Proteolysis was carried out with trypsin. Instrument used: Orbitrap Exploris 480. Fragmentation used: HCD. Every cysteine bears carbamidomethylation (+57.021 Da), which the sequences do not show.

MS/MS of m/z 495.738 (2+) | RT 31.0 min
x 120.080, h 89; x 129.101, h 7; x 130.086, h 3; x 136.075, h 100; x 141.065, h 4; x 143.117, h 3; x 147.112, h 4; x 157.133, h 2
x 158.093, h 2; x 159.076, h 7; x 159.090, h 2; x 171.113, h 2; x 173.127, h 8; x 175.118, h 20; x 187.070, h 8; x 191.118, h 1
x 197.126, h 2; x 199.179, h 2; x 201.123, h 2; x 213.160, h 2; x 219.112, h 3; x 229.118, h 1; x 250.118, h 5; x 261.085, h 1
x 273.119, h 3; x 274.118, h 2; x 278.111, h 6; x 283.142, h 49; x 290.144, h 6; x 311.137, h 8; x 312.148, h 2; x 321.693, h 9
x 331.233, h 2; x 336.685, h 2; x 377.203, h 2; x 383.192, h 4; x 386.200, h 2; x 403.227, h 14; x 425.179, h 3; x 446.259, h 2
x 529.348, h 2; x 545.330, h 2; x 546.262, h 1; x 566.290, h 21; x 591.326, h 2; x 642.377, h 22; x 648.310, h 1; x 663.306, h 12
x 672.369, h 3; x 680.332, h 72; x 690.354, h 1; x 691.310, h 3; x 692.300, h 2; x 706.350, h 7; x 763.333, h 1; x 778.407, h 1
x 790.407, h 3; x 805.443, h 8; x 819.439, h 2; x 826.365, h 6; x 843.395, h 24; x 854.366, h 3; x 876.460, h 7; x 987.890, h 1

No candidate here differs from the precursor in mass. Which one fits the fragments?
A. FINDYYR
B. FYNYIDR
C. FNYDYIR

Choose B, FYNYIDR. Matched b and y ions: 2 for A, 8 for B and 4 for C.

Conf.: confident
Peak annotations: 120.080 [immonium F], 136.075 [immonium Y], 158.093 [y1-17], 175.118 [y1], 201.123 [internal ID-28], 229.118 [internal ID], 250.118 [internal YN-28], 273.119 [y2-17], 278.111 [internal YN], 283.142 [a2], 290.144 [y2], 311.137 [b2], 386.200 [y3-17], 403.227 [y3], 425.179 [b3], 566.290 [y4], 663.306 [y5-17], 680.332 [y5], 826.365 [y6-17], 843.395 [y6]